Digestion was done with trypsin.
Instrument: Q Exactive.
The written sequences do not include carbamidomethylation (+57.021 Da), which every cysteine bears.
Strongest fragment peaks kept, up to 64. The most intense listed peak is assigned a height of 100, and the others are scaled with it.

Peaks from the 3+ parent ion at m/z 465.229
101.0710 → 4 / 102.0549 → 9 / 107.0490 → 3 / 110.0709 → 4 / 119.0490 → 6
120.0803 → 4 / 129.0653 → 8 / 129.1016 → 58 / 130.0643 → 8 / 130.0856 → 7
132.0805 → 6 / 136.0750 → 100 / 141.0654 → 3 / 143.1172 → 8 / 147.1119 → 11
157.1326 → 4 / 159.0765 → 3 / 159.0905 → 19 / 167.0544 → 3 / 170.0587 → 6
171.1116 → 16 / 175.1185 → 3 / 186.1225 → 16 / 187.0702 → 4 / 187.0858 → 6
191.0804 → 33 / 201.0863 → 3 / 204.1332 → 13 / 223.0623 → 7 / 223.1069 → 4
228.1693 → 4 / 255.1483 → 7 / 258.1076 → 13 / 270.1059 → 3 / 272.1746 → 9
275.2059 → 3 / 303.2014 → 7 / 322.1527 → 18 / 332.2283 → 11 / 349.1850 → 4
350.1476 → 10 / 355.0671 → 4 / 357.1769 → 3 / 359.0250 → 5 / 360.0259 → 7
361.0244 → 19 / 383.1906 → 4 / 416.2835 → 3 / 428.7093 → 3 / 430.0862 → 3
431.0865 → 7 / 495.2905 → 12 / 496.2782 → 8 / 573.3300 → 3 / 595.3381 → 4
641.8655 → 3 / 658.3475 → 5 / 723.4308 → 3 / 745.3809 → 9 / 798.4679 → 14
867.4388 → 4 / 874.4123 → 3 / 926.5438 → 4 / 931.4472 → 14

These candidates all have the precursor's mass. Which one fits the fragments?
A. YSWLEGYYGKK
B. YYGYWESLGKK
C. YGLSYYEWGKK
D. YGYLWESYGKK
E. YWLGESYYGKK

E
The b and y ions that match come to 5 for A, 3 for B, 3 for C, 4 for D and 8 for E.

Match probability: 98%
Labelled peaks:
102.0549,E immonium
129.1016,y1-H2O
130.0856,y1-NH3
136.0750,Y immonium
147.1119,y1
159.0905,W immonium
275.2059,y2
322.1527,a2
332.2283,y3
349.1850,int YGK
350.1476,b2
428.7093,y7-H2O²⁺
495.2905,y4
658.3475,y5
745.3809,y6
931.4472,y8